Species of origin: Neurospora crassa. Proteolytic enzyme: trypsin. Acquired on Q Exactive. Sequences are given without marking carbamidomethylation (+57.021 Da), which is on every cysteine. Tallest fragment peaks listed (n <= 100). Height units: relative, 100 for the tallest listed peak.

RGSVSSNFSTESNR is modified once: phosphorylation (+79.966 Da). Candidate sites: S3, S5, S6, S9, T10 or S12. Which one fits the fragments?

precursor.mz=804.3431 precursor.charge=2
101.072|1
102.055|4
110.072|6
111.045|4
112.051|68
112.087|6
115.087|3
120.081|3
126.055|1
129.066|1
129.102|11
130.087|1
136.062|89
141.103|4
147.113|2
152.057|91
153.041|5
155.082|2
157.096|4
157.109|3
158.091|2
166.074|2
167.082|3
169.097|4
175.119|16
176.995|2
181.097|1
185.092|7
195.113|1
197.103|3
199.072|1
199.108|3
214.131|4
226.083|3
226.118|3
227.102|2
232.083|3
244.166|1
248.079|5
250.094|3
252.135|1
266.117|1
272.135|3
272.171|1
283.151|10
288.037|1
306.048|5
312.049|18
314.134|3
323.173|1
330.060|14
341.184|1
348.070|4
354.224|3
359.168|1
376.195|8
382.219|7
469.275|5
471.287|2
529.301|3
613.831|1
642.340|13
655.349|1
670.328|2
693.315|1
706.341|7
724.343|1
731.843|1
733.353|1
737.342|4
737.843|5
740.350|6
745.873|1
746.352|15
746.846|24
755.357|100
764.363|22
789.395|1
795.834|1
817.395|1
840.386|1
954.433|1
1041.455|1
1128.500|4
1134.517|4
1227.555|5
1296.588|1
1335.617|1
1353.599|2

S3, not S5, is consistent with y10 at 1128.500 and y11 at 1227.555. Modification at S3 explains y9 at 1041.455, y10 at 1128.500 and y11 at 1227.555; modification at S6 does not. Checked against y6 at 693.315, y10 at 1128.500 and y11 at 1227.555: S3 fits, no fit for S9. S3 is the site: RGS(ph)VSSNFSTESNR.

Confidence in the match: firm, 99%
Labelled peaks: 102.055 imm(E) | 112.087 imm(R-NH3) | 120.081 imm(F) | 157.109 y1-H2O | 158.091 y1-NH3 | 175.119 y1 | 197.103 b2-NH3 | 214.131 b2 | 272.135 y2-NH3 | 283.151 b3-H3PO4 | 359.168 y3-NH3 | 376.195 y3 | 382.219 b4-H3PO4 | 670.328 b7-H3PO4 | 693.315 y6 | 755.357 p-H3PO4++ | 795.834 p-NH3++ | 817.395 b8-H3PO4 | 840.386 y7 | 954.433 y8 | 1041.455 y9 | 1128.500 y10 | 1134.517 b11-H3PO4 | 1227.555 y11 | 1296.588 y12-H3PO4 | 1335.617 b13-H3PO4 | 1353.599 y13-H3PO4